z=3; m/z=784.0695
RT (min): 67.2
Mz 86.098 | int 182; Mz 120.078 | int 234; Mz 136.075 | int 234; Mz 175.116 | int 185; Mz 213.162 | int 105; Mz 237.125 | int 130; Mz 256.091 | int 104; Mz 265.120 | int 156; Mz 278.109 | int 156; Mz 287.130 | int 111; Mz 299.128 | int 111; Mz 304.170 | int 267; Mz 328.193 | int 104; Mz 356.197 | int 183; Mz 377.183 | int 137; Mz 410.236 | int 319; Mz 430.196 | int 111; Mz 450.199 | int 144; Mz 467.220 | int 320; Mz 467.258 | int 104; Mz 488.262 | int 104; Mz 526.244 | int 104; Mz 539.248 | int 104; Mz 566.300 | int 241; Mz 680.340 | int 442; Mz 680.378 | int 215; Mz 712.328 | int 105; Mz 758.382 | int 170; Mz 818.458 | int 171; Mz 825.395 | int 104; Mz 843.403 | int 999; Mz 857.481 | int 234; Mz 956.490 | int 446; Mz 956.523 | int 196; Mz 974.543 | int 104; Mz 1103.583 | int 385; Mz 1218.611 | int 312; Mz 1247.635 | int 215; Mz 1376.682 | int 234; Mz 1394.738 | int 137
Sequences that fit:
  VGANLVTYGVGTDFLYNVYER	90%
Elemental formula: C108H160N26O33 | Calculated mass: 2349.1641 Da | Backbone bonds with an ion: 9 of 20 | Precursor neutral mass: 2349.187 Da | Order not shown by the fragments: V1-Y8, G9-V10, G11-D13, Y19-E20
Fragment annotation:
ion	m/z
y6	843.403
y7	956.490
y5	680.340
y3	467.220
y4	566.300
immonium F	120.078
immonium Y	136.075
b14-H2O	1376.682
b13	1247.635
b10-H2O	956.523
y1	175.116
internal-GANL	356.197
immonium L/I	86.098
b8	818.458
internal-TY	265.120
y3-NH3	450.199
internal-YNV	377.183
internal-TY-CO	237.125
y2-NH3	287.130
internal-LV	213.162
b10	974.543
y6-H2O	825.395

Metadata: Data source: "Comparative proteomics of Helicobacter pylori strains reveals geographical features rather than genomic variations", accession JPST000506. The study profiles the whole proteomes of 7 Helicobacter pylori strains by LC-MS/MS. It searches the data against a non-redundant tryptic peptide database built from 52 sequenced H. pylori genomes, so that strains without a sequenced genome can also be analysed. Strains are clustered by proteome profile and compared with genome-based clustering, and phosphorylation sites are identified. Sample details: organism: Helicobacter pylori. The digestion used trypsin.